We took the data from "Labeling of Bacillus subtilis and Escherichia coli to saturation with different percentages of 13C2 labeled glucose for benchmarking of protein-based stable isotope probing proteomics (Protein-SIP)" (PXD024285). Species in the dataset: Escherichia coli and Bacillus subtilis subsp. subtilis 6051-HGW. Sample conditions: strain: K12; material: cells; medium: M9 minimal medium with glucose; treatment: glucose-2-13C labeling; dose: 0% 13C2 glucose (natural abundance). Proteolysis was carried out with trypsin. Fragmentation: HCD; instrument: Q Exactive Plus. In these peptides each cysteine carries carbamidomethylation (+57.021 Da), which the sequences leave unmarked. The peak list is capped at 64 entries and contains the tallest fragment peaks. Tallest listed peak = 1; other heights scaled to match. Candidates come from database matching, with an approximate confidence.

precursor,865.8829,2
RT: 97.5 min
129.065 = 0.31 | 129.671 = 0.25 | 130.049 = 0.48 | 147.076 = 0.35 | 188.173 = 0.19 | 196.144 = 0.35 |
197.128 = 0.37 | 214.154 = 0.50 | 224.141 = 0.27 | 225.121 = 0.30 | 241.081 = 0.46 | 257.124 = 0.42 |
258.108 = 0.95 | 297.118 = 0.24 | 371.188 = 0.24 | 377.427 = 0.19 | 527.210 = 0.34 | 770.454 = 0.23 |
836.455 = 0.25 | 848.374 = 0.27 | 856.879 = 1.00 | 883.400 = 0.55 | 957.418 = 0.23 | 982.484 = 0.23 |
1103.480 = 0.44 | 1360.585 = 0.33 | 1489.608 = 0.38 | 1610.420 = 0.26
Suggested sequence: QLEEQGYGWLTEQQ + a sodium ion in place of a proton (+21.982 Da) (site open)
Confidence in the match: tentative
Precursor neutral mass: 1729.751 Da
Identified fragments:
147.076	y1
527.210	y4
883.400	y7
1103.480	y9
1360.585	y11
1489.608	y12
371.188	b3
848.374	b7
129.065	y1-H2O
130.049	y1-NH3
257.124	y2-H2O
258.108	y2-NH3
224.141	b2-H2O
225.121	b2-NH3
214.154	a2
856.879	p-H2O 2+